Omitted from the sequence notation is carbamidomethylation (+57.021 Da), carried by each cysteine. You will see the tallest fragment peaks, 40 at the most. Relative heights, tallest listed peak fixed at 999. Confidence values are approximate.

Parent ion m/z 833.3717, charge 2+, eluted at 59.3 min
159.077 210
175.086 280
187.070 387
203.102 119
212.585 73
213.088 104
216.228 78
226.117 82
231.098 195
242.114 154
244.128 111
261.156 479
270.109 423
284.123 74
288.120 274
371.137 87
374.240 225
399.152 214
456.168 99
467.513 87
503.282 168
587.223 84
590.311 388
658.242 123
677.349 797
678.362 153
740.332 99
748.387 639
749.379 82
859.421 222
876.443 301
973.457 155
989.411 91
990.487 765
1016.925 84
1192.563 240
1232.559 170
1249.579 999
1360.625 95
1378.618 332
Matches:
1. DATEGW[+15.9949]NQASSELNK (very likely)
Elemental formula: C68H104N20O29
Precursor error: +0.6 ppm
Explained intensity: 86%
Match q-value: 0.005
Neutral mass: 1664.729 Da
Explained peaks:
159.077 210 a2
175.086 280 ?
187.070 387 b2
203.102 119 int. TE-CO
212.585 73 ?
213.088 104 int. TE-H2O
216.228 78 ?
226.117 82 ?
231.098 195 int. TE
242.114 154 ?
244.128 111 y2-NH3
261.156 479 y2
270.109 423 b3-H2O
284.123 74 ?
288.120 274 b3
371.137 87 ?
374.240 225 y3
399.152 214 b4-H2O
456.168 99 b5-H2O
467.513 87 ?
503.282 168 y4
587.223 84 ?
590.311 388 y5
658.242 123 b6-H2O
677.349 797 y6
678.362 153 ?
740.332 99 y13++
748.387 639 y7
749.379 82 ?
859.421 222 y8-NH3
876.443 301 y8
973.457 155 y9-NH3
989.411 91 b9
990.487 765 y9
1016.925 84 ?
1192.563 240 y10
1232.559 170 y11-NH3
1249.579 999 y11
1360.625 95 y12-H2O
1378.618 332 y12

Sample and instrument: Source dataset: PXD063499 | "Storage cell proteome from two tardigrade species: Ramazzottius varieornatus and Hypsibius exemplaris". Organisms in this study: Ramazzottius varieornatus and Hypsibius exemplaris. Sample details: material: storage cells; treatment: starved 48 h. The protein sample was treated with trypsin for digestion. How were the spectra acquired? On Orbitrap Exploris 480, using HCD.